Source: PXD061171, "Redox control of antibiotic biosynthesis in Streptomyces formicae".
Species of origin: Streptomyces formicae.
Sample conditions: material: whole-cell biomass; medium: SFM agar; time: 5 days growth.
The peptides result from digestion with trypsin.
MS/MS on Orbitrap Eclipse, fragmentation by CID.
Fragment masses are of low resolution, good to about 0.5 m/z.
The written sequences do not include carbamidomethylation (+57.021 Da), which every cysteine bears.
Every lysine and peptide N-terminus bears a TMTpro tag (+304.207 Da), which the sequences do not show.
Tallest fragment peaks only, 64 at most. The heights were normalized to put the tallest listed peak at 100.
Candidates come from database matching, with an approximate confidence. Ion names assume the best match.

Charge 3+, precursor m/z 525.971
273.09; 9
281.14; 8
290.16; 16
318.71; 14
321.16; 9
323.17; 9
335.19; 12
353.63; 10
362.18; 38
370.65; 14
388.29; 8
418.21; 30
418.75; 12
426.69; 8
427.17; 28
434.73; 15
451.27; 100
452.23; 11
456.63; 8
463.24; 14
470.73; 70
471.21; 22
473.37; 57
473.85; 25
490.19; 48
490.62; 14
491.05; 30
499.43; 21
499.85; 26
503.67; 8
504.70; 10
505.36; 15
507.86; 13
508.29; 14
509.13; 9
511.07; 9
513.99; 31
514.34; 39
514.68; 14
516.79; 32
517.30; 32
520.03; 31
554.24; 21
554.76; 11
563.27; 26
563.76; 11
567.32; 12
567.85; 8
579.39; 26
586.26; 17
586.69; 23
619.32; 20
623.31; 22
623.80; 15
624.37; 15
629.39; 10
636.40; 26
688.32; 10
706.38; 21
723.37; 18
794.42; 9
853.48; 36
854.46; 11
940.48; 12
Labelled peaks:
  451.27 y1
  579.39 y2
  636.40 y3
  723.37 y4
  362.18 y4^2
  505.36 b2
  706.38 b4
  853.48 b5
  940.48 b6
  470.73 b6^2
  499.43 b7^2
  563.27 b8^2
  490.19 b7-18^2
  520.03 prec-18^3
  452.23 y1 isotope
  854.46 b5 isotope
Assignment: TVNSFSGQK
Probability correct: 0.99
Formula: C57[13C]14H116N14[15N]4O21 | Intensity explained: 39% | Bond coverage: 6 of 8 | Observed mass: 1574.891 Da